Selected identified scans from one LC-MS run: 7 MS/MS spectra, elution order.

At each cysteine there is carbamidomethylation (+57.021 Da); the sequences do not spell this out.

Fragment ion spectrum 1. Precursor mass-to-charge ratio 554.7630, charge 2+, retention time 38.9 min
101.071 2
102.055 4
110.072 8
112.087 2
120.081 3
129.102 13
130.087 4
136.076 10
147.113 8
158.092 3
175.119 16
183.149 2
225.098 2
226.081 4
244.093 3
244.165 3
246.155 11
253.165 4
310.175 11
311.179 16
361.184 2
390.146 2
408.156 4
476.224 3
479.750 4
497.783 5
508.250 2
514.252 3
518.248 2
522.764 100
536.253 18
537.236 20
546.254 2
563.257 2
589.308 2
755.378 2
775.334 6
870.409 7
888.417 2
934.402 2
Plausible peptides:
* LRM(+15.99)ESWDR 90%
Modifications: oxidation on M3; Protein match: NADH dehydrogenase [ubiquinone] 1 beta subcomplex subunit 9 (Ndufb9, Q9CQJ8); Protein's organism: Mus musculus; Order not fixed by the main ion series: L1-E4, W6-D7
Peak assignments: 102.06 = Imm-E, 112.09 = Imm-R-NH3, 158.09 = y1-NH3, 175.12 = y1, 253.17 = b2-NH3, 476.22 = y3, 522.76 = precursor-CH4SO++, 546.25 = precursor-NH3++, 563.26 = y4, 775.33 = y6-CH4SO, 870.41 = b7-CH4SO, 934.40 = b7

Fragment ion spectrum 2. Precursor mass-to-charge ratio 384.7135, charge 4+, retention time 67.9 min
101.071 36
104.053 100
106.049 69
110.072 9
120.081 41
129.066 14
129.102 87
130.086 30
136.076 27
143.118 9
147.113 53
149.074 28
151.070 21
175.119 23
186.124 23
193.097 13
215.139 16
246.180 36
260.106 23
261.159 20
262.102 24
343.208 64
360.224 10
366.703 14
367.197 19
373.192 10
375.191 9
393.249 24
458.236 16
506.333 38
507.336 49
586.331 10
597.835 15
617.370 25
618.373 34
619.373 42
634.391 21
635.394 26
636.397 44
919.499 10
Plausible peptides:
* GANVFKGYLKDPAR 99%
Modifications: none; Protein match: Long-chain-fatty-acid--CoA ligase 1 (Acsl1, P41216); Protein's organism: Mus musculus; Order not fixed by the main ion series: G1-A2, N3-V4, F5-K6, G7-L9, P12-A13
Peak assignments: 101.07 = a2, 120.08 = Imm-F, 129.07 = b2, 136.08 = Imm-Y, 175.12 = y1, 343.21 = y3, 458.24 = y4, 586.33 = y5, 597.84 = y10++, 919.50 = y8

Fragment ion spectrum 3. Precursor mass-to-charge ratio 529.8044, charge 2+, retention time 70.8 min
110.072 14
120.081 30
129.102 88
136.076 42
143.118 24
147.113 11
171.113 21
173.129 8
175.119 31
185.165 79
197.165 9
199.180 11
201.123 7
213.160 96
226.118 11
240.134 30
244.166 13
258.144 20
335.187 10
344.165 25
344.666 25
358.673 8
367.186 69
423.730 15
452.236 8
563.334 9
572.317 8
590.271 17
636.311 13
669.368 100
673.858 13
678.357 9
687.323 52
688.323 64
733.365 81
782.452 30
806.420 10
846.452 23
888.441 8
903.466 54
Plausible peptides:
* VLLPNM(+15.99)ISR 99%
Modifications: oxidation on M6; Protein match: Dehydrogenase/reductase SDR family member 7C (Dhrs7c, Q8CHS7); Protein's organism: Mus musculus; Order not fixed by the main ion series: V1-L2, N5-S8
Peak assignments: 175.12 = y1, 185.17 = a2, 213.16 = b2, 335.19 = y6-CH4SO++, 358.67 = y6-NH3++, 367.19 = y6++, 423.73 = y7++, 572.32 = y5-CH4SO, 636.31 = y5, 669.37 = y6-CH4SO, 733.37 = y6, 782.45 = y7-CH4SO, 846.45 = y7
Apparently also in the isolation window: KLLSDKPQDFQIR (3+), giving 563.33 = y4, 678.36 = y5, 806.42 = y6, 903.47 = y7

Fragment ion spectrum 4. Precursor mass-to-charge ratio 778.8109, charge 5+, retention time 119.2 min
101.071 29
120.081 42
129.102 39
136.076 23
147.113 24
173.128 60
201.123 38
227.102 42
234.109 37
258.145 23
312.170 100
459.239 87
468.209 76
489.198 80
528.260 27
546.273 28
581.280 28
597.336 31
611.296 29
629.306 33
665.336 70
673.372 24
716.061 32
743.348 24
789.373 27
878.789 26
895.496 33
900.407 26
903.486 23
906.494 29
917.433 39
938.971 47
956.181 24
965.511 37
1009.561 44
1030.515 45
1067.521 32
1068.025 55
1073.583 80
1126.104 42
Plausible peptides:
* AYLRPHPAPPHTPIIQIDQPEFDILLQQEQEQK 90%
Modifications: none; Protein match: Kell blood group glycoprotein homolog (Kel, Q9EQF2); Protein's organism: Mus musculus; Order not fixed by the main ion series: A1-A8, P9-Q16, I17-D18, P20-D23, Q28-Q32
Peak assignments: 101.07 = Imm-Q, 120.08 = Imm-F, 129.10 = y1-H2O, 136.08 = Imm-Y, 147.11 = y1, 258.15 = y2-NH3, 489.20 = internal-PEFD, 597.34 = b16+++, 673.37 = b18+++, 716.06 = b19+++, 789.37 = y6, 878.79 = b23+++, 895.50 = b16++, 900.41 = y7-NH3, 906.49 = b8, 917.43 = y7, 1009.56 = b18++, 1030.52 = y8, 1073.58 = b19++

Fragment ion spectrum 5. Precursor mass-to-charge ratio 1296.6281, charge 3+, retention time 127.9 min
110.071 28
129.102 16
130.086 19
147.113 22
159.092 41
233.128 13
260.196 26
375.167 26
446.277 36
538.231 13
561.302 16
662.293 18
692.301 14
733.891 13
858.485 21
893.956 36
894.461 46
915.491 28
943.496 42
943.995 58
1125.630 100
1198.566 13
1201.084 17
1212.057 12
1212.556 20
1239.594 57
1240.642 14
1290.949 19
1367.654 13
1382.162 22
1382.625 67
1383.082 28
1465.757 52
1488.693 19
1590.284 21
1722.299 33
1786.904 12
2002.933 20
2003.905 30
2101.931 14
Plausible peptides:
* ATPYNYPVPVRDDGNMPDVPSHPQDPLGPSLDWLK 90%
Modifications: none; Protein match: NADH dehydrogenase [ubiquinone] 1 alpha subcomplex subunit 3 (Ndufa3, Q9CQ91); Protein's organism: Mus musculus; Order not fixed by the main ion series: A1-D13, G14-D18, P20-H22, P23-Q24, P26-L27, P29-L31
Peak assignments: 110.07 = Imm-H, 129.10 = y1-H2O, 130.09 = y1-NH3, 147.11 = y1, 159.09 = Imm-W, 260.20 = y2, 375.17 = internal-PYN, 446.28 = y3, 538.23 = internal-PYNY, 561.30 = y4, 692.30 = b6-H2O, 858.49 = y7, 893.96 = y16++, 894.46 = y16++ iso1, 915.49 = y8, 943.50 = y17++, 944.00 = y17++ iso1, 1125.63 = y10, 1212.06 = b22++, 1212.56 = b22++ iso1, 1240.64 = y11, 1290.95 = precursor-NH3+++, 1465.76 = y13, 1488.69 = b13, 1786.90 = y16, 2002.93 = b18, 2101.93 = b19

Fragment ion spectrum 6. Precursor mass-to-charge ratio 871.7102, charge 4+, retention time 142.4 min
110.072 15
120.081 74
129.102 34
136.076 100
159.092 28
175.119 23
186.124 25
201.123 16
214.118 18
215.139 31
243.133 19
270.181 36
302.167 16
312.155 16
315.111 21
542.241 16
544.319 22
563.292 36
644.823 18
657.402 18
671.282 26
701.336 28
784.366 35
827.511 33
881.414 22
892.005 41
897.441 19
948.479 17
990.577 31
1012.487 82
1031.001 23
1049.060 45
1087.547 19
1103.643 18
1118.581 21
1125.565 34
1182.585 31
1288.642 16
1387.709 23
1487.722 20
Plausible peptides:
* GCDRIVPVDIYVPGCPPTAEALLYGILQLQR 90%
Modifications: only the fixed ones; Protein match: NADH dehydrogenase [ubiquinone] iron-sulfur protein 7, mitochondrial (Ndufs7, Q9DC70); Protein's organism: Mus musculus; Order not fixed by the main ion series: G1-V6, P7-D9, P13-C15, T18-L22, G25-I26, Q28-Q30
Peak assignments: 136.08 = Imm-Y, 175.12 = y1, 312.16 = internal-PVD, 315.11 = internal-PGC, 544.32 = y4, 563.29 = b10++, 644.82 = b11++, 657.40 = y5, 701.34 = b6, 827.51 = y7, 892.01 = y16++, 948.48 = b17++, 990.58 = y8, 1012.49 = b9, 1049.06 = y19++, 1103.64 = y9, 1125.57 = b10, 1182.59 = b22-NH3++, 1288.64 = b11, 1387.71 = b12

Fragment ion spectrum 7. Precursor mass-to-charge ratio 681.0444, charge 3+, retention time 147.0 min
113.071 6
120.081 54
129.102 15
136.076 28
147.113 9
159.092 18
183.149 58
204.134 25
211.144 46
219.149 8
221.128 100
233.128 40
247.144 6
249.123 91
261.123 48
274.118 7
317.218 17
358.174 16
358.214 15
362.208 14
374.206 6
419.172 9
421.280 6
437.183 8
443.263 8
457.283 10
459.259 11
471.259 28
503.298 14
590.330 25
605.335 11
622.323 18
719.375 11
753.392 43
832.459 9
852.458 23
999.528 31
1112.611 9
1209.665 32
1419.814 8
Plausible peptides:
* TFIPYPLPLFVYSWIGK 99%
Modifications: none; Protein match: NADH dehydrogenase [ubiquinone] 1 alpha subcomplex subunit 9, mitochondrial (Ndufa9, Q9DC69); Protein's organism: Mus musculus; Order not fixed by the main ion series: T1-F2
Peak assignments: 120.08 = Imm-F, 129.10 = y1-H2O, 136.08 = Imm-Y, 147.11 = y1, 159.09 = Imm-W, 183.15 = internal-IP-CO, 204.13 = y2, 211.14 = internal-IP, 219.15 = internal-FV-CO, 221.13 = a2, 233.13 = internal-PY-CO, 247.14 = internal-FV, 249.12 = b2, 261.12 = internal-PY, 274.12 = internal-SW, 317.22 = y3, 358.17 = internal-PYP, 358.21 = internal-FIP, 362.21 = b3, 374.21 = internal-IPY, 419.17 = internal-YSW-H2O, 421.28 = internal-PLPL, 437.18 = internal-YSW, 457.28 = internal-PLFV, 459.26 = b4, 471.26 = internal-IPYP, 503.30 = y4, 590.33 = y5, 605.34 = y10++, 622.32 = b5, 719.38 = b6, 753.39 = y6, 832.46 = b7, 852.46 = y7, 999.53 = y8, 1112.61 = y9, 1209.67 = y10, 1419.81 = y12

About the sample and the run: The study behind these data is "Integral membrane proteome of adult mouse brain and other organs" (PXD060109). The sample analysed here came from Mus musculus. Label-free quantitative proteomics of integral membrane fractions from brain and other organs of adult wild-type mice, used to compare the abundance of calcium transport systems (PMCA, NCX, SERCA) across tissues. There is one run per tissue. Experimental condition: genotype: wild type; material: heart; extract: integral membrane fraction (carbonate-extracted); time: adult. The digesting enzyme was trypsin.